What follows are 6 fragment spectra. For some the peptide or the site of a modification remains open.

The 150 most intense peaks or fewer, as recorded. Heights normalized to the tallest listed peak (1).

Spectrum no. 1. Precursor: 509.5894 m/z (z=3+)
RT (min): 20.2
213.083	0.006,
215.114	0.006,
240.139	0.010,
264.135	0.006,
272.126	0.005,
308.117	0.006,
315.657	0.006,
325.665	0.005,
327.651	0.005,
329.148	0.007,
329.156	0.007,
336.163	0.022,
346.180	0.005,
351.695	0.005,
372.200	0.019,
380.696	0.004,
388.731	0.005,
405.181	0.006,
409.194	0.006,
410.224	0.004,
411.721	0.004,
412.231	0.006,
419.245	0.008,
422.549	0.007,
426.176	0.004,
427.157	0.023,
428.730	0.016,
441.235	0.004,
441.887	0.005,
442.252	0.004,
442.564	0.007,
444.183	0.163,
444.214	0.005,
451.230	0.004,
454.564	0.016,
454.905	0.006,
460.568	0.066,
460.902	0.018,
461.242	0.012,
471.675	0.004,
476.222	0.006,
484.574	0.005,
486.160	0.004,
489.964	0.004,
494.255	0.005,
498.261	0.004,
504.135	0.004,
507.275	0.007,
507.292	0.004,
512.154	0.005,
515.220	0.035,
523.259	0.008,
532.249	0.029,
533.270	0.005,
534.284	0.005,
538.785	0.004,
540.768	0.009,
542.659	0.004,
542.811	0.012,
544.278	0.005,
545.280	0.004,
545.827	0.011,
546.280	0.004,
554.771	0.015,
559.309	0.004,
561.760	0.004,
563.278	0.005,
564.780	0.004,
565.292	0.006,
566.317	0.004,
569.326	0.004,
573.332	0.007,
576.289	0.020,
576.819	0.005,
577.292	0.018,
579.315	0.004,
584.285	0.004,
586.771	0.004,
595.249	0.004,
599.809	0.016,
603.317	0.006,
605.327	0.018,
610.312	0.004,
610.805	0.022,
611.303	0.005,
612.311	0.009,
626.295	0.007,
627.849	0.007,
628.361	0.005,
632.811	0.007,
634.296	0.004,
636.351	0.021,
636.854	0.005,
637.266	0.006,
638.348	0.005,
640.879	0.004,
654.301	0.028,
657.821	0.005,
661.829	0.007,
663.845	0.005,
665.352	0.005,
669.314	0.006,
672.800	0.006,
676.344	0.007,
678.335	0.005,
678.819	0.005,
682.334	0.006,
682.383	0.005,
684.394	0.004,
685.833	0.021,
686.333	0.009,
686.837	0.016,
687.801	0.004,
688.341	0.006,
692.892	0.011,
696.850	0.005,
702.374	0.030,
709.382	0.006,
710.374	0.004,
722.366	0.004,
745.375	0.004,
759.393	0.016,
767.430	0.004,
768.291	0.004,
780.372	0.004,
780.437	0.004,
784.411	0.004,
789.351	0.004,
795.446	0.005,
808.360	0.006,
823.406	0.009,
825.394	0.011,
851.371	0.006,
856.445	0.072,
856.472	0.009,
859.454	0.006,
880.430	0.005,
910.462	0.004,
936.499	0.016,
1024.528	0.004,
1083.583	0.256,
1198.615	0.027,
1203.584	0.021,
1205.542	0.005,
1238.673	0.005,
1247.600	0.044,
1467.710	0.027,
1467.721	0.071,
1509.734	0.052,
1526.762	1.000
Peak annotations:
327.651  b6-NH3^2
329.156  b3
336.163  b6^2
426.176  b4-H2O
427.157  b4-NH3
428.730  y7^2
444.183  b4
498.261  y8-NH3^2
515.220  b5
554.771  b10^2
599.809  y10^2
654.301  b6-NH3
685.833  y12^2
686.333  y12^2 M+1
702.374  y5
759.393  y6
825.394  b8
856.445  y7
1083.583  y9
1198.615  y10
1247.600  b11-NH3
1526.762  precursor
ID: RGDDARPGPWRPF (0.99)

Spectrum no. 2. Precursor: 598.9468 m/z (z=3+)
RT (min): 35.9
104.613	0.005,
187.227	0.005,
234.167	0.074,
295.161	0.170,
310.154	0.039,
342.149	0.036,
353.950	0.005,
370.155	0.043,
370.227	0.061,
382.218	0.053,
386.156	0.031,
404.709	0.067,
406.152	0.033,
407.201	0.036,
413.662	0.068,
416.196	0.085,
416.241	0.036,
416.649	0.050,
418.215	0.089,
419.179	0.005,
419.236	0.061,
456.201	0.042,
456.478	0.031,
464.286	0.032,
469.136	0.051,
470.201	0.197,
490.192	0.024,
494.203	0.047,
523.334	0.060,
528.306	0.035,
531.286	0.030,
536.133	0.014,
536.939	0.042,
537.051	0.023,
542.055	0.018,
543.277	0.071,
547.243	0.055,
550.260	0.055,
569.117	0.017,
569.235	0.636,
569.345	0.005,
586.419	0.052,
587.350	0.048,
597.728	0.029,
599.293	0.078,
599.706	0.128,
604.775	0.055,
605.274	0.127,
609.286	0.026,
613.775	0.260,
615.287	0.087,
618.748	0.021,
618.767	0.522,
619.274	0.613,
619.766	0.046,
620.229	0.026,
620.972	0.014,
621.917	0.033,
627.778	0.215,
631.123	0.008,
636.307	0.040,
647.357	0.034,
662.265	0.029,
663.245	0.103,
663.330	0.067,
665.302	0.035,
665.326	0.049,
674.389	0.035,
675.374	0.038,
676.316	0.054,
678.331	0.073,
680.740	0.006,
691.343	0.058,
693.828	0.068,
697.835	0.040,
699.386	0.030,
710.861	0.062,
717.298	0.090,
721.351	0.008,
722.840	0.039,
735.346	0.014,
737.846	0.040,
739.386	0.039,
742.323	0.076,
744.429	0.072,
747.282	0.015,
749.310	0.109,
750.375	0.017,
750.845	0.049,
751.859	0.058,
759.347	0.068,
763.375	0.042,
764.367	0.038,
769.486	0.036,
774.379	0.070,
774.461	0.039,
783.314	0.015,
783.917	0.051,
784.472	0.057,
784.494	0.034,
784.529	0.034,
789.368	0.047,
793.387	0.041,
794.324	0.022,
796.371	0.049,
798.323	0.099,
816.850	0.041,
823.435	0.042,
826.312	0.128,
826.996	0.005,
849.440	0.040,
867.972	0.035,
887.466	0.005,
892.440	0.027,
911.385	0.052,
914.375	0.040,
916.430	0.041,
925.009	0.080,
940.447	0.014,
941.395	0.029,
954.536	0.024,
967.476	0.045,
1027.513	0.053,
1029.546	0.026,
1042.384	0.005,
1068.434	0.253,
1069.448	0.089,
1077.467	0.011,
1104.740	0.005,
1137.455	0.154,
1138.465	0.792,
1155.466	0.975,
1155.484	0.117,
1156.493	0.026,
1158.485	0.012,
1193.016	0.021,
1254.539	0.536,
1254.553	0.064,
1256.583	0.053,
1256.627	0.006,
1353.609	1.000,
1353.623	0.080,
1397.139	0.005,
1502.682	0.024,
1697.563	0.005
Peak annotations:
295.161  y2
413.662  b7^2
470.201  b8^2
569.235  b10-H2O^2
618.767  b11-H2O^2
619.274  b11-H2O^2 M+1
627.778  b11^2
663.245  b6
750.845  b13^2
826.312  b7
1068.434  b9
1137.455  b10-H2O
1155.466  b10
1254.539  b11
1353.609  b12
ID: HSHEGDYLESVVFIY (0.99)

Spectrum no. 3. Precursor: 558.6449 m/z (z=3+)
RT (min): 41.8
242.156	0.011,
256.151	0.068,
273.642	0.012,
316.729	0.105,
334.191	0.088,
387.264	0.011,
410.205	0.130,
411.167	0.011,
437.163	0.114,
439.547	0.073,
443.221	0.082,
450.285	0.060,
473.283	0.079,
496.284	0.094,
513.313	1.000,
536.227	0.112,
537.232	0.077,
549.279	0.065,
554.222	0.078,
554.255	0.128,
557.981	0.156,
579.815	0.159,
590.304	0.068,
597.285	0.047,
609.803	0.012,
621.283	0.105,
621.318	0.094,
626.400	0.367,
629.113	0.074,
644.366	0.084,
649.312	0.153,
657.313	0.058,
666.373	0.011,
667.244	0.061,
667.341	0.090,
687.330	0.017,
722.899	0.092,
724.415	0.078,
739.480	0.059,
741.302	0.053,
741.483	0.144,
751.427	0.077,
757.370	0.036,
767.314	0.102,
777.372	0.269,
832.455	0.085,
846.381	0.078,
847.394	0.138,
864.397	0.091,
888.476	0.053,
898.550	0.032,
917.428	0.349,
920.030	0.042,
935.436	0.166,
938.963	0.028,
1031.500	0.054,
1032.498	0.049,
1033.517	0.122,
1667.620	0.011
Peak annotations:
437.163  b4
496.284  y4-NH3
513.313  y4
536.227  b5
537.232  b5 M+1
621.318  a6
626.400  y5
649.312  b6
739.480  y6
777.372  b7
846.381  b8-H2O
864.397  b8
917.428  b9-H2O
935.436  b9
1031.500  b10-NH3
1032.498  b10-NH3 M+1
ID: C(pyrocam)GVHVLQSALLQLPR (0.70)

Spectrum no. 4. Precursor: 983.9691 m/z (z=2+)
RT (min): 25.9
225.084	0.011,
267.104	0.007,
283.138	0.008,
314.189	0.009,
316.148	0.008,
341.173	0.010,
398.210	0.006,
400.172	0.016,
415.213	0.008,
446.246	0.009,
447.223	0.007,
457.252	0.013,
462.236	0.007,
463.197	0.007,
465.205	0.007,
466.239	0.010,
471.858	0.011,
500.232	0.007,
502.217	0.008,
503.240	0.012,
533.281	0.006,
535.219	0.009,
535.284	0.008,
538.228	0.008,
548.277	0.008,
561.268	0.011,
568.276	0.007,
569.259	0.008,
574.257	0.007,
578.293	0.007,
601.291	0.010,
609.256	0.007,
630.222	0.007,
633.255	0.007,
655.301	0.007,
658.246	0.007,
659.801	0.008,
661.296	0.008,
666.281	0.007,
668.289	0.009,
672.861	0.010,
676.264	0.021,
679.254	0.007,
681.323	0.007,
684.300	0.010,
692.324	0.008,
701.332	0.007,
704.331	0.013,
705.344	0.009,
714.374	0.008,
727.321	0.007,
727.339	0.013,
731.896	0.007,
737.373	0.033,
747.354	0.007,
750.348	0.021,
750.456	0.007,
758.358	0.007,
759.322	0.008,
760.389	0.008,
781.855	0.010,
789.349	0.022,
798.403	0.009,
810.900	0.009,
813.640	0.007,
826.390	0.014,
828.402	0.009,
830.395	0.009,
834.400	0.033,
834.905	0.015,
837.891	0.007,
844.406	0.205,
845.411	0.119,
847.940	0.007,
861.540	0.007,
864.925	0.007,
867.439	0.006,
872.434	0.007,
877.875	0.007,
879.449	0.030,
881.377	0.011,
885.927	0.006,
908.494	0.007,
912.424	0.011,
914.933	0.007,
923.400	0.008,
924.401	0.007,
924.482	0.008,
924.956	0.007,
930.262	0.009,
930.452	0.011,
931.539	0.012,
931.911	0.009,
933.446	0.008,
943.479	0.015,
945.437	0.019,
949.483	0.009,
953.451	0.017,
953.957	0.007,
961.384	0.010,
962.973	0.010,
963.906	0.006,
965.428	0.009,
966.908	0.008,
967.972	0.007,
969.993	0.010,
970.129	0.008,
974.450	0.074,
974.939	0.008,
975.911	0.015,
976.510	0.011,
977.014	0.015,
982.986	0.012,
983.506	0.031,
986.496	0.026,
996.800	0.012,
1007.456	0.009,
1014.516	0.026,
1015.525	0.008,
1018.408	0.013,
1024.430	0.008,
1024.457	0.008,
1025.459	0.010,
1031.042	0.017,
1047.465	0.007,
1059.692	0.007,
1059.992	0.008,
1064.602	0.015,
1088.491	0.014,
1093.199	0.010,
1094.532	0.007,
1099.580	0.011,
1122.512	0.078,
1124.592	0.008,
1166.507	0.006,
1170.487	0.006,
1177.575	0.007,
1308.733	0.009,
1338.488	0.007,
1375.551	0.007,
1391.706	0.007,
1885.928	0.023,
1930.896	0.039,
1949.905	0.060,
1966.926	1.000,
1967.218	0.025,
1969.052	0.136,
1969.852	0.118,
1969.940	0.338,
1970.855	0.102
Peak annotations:
400.172  b4-H2O
676.264  b6
747.354  y7
789.349  b7
844.406  y8
845.411  y8 M+1
943.479  y9
974.450  precursor-H2O^2
1014.516  y10
1015.525  y10 M+1
1122.512  b10
1177.575  y11
ID: AC(cam)SVEELYAVPPDADTTK at M+1 (0.90)

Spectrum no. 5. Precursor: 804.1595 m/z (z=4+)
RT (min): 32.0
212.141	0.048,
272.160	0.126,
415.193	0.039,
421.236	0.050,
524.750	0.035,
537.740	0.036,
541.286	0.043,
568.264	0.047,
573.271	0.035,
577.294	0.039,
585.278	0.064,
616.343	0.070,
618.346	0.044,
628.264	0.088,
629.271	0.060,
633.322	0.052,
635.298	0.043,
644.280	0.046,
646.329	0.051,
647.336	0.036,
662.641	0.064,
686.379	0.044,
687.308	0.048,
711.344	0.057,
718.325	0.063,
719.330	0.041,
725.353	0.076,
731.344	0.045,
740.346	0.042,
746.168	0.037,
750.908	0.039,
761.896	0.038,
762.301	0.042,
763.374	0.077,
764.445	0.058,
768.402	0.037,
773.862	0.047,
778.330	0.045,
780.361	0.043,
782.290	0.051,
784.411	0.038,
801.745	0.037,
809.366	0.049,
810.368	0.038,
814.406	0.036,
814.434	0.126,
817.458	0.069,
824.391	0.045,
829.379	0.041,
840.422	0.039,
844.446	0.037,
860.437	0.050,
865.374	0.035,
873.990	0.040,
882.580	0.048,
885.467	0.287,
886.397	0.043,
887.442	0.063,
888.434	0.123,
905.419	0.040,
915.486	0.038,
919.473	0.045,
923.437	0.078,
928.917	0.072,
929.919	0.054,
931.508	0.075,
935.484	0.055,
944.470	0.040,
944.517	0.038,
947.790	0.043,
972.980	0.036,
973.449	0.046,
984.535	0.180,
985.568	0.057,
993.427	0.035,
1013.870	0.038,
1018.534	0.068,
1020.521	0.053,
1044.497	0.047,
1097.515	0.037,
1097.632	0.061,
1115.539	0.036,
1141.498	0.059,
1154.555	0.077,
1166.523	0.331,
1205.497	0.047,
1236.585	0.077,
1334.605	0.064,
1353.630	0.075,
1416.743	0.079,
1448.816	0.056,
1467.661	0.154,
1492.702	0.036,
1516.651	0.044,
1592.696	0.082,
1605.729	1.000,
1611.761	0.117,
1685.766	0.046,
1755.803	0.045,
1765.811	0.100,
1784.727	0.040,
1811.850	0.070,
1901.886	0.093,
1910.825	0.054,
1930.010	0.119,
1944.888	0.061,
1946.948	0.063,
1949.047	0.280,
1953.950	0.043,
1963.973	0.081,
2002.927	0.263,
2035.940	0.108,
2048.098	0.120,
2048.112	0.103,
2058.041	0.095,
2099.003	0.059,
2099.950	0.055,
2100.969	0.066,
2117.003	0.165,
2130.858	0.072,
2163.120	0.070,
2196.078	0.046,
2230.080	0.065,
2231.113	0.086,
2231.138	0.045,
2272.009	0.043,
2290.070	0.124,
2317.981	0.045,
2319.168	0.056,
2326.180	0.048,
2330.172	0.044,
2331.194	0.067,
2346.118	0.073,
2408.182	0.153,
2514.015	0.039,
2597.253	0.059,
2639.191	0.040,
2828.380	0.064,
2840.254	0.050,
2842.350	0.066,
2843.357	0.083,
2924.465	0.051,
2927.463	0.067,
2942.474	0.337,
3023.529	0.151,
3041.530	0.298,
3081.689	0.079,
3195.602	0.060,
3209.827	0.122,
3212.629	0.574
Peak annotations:
272.160  b3
814.434  y7
817.458  y15^2
860.437  a8
873.990  y16^2
885.467  y8
888.434  b8
931.508  y17^2
947.790  b26^3
984.535  y9
1097.632  y10
1115.539  b20^2
1166.523  b10
1334.605  b12-H2O
1448.816  y13
1467.661  b13
1765.811  b16
1949.047  y18
2048.098  y19
2099.003  b19-H2O
2099.950  b19-NH3
2100.969  b19-NH3 M+1
2117.003  b19
2163.120  y20
2230.080  b20
2326.180  y21
2924.465  y26-H2O
2942.474  y26
3023.529  y27-H2O
3041.530  y27
ID: TAVIDHHNYDVSDLGQHTLIVADT(-h2o)ENLLK (0.40) / TAVIDHHNYDVSDLGQHTLIVAD(-h2o)TENLLK (0.25) / TAVIDHHNYDVSDLGQHTLIVADTE(-h2o)NLLK (0.20)
The fragments leave the site open.

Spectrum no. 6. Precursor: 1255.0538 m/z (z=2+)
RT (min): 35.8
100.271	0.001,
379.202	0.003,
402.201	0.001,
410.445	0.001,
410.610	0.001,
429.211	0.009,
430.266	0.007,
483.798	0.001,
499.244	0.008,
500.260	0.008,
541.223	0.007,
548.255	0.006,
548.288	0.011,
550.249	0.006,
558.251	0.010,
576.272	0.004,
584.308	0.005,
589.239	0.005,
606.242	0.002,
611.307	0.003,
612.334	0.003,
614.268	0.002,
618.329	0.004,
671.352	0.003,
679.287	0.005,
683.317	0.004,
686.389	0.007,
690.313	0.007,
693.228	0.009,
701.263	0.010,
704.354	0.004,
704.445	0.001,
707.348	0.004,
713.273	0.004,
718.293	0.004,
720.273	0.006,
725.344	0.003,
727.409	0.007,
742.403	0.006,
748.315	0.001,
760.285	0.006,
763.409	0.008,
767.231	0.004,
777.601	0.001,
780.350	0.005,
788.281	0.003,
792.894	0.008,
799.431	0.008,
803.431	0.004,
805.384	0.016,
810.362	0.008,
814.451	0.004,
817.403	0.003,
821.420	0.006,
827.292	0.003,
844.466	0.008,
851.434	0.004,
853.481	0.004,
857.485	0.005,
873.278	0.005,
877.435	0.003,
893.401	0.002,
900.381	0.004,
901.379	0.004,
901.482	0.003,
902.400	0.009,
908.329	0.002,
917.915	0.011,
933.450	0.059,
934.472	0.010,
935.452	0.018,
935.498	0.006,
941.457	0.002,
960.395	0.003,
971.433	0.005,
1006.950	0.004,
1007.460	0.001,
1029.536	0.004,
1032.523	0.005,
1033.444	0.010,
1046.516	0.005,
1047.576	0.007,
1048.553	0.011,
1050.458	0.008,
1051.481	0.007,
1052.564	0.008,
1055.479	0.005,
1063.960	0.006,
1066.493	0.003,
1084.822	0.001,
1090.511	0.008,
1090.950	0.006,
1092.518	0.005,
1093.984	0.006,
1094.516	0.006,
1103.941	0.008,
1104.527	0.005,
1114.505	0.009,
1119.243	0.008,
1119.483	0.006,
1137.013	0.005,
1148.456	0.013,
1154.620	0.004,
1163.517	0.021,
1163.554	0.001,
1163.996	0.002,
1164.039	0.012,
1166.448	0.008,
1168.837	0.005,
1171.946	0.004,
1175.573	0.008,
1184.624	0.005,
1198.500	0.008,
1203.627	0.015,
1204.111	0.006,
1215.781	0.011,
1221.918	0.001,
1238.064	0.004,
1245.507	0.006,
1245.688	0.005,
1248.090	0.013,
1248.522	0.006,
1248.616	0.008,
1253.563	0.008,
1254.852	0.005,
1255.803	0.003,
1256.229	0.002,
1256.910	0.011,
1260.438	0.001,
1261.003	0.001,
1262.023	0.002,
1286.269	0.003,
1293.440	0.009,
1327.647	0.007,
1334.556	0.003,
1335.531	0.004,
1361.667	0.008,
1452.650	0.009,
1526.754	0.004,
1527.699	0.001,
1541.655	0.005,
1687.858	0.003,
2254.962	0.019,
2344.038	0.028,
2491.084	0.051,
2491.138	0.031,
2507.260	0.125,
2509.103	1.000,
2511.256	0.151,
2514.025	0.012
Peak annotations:
541.223  b5-NH3
558.251  b5
611.307  y6
701.263  b6-NH3
718.293  b6
788.281  b7-NH3
805.384  y8
900.381  b8-H2O
901.379  b8-H2O M+1
933.450  y10
1033.444  b9
1046.516  y11
1137.013  b21^2
1148.456  b10
1163.517  b22-H2O^2
1163.996  b22-NH3^2
1175.573  y12
1198.500  y22^2
1334.556  b11
1361.667  y13
2254.962  b21-H2O
2344.038  b22
2509.103  precursor
ID: LSENNC(cam)SLDDWEIGAGHLSSSAF (0.60)

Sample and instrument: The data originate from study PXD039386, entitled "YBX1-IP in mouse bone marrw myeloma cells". Material from Mus musculus was analysed. Experimental condition: material: bone marrow myeloma cells; treatment: immunoprecipitation with anti-YBX1 antibody; extract: YBX1 immunoprecipitate, in-gel trypsin digest. Peptides were generated by digestion with trypsin. Instrument = Q Exactive HF; fragmentation = CID.